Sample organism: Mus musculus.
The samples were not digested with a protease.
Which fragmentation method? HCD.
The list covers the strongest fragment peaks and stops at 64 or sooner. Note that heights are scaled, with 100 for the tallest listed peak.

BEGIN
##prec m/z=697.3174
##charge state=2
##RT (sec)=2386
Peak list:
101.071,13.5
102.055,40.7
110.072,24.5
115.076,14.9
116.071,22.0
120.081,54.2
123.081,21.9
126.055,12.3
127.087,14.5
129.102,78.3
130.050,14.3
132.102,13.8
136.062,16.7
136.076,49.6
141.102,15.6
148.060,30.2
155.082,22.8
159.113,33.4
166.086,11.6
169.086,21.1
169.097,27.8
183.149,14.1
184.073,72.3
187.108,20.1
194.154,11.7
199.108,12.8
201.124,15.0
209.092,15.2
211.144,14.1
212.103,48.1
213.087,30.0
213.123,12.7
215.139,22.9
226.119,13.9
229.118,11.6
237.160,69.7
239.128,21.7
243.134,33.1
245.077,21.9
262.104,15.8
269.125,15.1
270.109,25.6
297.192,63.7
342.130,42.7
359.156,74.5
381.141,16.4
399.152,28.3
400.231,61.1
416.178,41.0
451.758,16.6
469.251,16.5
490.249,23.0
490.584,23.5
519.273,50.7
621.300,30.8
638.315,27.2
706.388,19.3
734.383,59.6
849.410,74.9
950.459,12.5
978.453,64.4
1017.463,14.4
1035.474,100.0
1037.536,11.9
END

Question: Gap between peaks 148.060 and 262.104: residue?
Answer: The distance between the peaks is 114.044, which fits the residue mass of asparagine (N), 114.043.

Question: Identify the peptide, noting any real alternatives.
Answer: RESTFLDEGPNE, very strong, 99%

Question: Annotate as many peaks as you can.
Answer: 148.060 [y1] | 262.104 [y2] | 359.156 [y3] | 416.178 [y4] | 621.300 [b5] | 734.383 [b6] | 849.410 [b7] | 978.453 [b8] | 1035.474 [b9] | 130.050 [y1-H2O] | 245.077 [y2-NH3] | 342.130 [y3-NH3] | 399.152 [y4-NH3] | 269.125 [b2-NH3] | 1017.463 [b9-H2O] | 706.388 [a6] | 950.459 [a8] | 102.055 [imm(E)] | 120.081 [imm(F)]

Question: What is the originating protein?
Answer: Microtubule-associated protein 1A (Map1a, Q9QYR6), residues 1697 to 1708.

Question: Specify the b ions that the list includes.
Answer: b5, b6, b7, b8 and b9.